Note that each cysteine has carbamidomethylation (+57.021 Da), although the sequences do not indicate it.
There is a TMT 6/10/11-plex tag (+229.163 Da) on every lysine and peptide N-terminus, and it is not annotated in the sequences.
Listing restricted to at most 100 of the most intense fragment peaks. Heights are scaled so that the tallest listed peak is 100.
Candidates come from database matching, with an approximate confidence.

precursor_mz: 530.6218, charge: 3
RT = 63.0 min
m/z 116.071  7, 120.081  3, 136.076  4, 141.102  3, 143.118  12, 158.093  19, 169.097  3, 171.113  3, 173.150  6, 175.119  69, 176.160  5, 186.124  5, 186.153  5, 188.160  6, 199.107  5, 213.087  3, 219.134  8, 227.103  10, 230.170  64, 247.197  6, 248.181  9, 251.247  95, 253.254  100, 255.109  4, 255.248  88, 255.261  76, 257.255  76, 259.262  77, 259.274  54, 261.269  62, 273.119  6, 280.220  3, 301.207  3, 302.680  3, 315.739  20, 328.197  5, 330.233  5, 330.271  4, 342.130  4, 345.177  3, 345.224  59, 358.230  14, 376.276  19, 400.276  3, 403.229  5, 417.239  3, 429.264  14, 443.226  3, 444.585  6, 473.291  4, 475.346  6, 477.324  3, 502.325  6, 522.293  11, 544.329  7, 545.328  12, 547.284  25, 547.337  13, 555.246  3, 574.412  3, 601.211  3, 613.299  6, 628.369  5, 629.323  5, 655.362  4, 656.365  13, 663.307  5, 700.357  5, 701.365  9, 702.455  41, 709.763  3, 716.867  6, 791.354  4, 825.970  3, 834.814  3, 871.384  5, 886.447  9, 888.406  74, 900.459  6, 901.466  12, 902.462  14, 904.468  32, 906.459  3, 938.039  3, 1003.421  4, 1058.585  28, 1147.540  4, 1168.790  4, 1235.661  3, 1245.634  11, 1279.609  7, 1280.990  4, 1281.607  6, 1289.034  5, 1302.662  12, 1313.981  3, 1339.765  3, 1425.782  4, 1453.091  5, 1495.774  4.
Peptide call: KDPEDSDGIR
P(correct): 0.99
Modifications: only the fixed ones
Chemical formula: C61[13C]8H114N16[15N]2O24
Monoisotopic mass: 1588.8462 Da
Matched intensity: 26%
Species: Mytilus galloprovincialis
Residues whose order the peaks leave open: K1-D2, E4-D5, S6-D7
Peak assignments: y1 +R = 175.119, y3 +GI = 345.224, y5 +SD = 547.284, y7 +ED = 791.354, y8 +P = 888.406, b2 +KD = 702.455, b5++ +PED = 522.293, b7 +SD = 1245.634, b8 +G = 1302.662, y1-NH3 = 158.093, y3-NH3 = 328.197, y4-NH3 = 443.226, y8-NH3 = 871.384, internal DPE = 342.130, internal PEDSDG = 601.211, tag ion = 230.170

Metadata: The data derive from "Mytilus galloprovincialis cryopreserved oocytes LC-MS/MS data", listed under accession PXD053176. The sample originates from Mytilus galloprovincialis. Proteolysis: trypsin. Instrument: LTQ Orbitrap Elite.